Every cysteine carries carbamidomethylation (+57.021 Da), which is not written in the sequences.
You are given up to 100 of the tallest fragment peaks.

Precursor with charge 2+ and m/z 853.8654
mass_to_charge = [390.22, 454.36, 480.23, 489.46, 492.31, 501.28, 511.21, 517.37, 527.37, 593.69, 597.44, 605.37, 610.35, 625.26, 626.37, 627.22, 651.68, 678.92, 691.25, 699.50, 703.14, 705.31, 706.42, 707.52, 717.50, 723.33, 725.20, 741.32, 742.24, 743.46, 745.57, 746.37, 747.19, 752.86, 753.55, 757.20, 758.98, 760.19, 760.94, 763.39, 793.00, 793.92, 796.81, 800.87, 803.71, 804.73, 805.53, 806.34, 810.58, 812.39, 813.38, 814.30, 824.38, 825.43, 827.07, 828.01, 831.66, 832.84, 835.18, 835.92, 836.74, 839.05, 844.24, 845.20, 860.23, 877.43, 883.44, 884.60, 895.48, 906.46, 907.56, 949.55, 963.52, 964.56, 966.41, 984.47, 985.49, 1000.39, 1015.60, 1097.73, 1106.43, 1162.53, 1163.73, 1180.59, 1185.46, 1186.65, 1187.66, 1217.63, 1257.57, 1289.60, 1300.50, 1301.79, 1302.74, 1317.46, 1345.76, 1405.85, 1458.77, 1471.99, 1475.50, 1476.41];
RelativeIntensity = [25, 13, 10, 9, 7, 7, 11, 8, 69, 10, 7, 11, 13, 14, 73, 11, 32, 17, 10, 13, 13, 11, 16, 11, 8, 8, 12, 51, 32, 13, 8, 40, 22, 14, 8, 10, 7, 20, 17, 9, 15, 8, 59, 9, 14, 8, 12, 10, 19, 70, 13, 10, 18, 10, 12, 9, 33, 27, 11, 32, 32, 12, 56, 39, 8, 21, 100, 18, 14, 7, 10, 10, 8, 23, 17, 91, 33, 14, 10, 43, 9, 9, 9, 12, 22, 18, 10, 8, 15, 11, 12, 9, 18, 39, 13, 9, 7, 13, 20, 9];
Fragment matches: 390.22 = y4 | 527.37 = y5 +H | 626.37 = y6 +V | 741.32 = y7 +D | 812.39 = y8 +A | 883.44 = y9 +A | 984.47 = y10 +T | 1097.73 = y11 +L | 1257.57 = y12 +C | 752.86 = y14(2+) +CS | 796.81 = y15(2+) +S | 824.38 = b7 | 966.41 = b9 +AA | 1180.59 = b11 +DV | 1317.46 = b12 +H | 1475.50 = b14 +SA | 705.31 = b6-H2O | 1162.53 = b11-H2O | 723.33 = b6 or y7-H2O | 627.22 = y6+i | 742.24 = y7+i | 813.38 = y8+i | 825.43 = b7+i | 884.60 = y9+i | 985.49 = y10+i | 1476.41 = b14+i
Suggested sequence: DSCSCLTAADVHSAGR [high]
Intensity explained: 45%
Bonds covered: 12 of 15
Protein's organism: Mus musculus
Observed mass: 1705.716 Da
Order taken from the database: C3-S4, S13-A14, G15-R16

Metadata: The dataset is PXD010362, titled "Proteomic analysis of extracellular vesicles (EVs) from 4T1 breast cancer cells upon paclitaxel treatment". Material from Mus musculus was analysed. Sample conditions: strain: 4T1; material: extracellular vesicles; treatment: vehicle (cremophor); time: 72 h; medium: EV-depleted medium with 5% FBS. MS used: LTQ Orbitrap Elite. The fragment scans are low resolution (about ±0.5 m/z).